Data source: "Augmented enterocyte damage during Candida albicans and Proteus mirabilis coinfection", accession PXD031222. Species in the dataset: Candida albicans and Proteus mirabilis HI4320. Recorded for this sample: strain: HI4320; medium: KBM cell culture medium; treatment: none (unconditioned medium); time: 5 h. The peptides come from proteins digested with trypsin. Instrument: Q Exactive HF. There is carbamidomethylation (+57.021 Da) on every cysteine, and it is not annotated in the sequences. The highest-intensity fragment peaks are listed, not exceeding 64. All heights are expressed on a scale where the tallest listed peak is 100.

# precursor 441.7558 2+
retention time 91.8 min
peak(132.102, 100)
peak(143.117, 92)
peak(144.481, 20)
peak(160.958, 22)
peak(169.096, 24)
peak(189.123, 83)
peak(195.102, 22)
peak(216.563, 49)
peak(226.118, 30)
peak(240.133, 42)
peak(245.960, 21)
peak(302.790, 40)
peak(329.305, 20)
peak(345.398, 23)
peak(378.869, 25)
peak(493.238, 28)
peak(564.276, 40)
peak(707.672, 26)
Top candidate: GPAAANVIGL
Confidence: strong, 90%
Modified residues: none
Elemental formula: C39H67N11O12
Calculated mass: 881.4971 Da
Mass error: -0.0 ppm
Matched intensity: 42%
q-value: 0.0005
Taxon: Proteus mirabilis
Neutral mass: 881.497 Da
Peak annotations: 132.102 y1 | 189.123 y2 | 226.118 b3 | 564.276 b7-NH3 | 240.133 PAA internal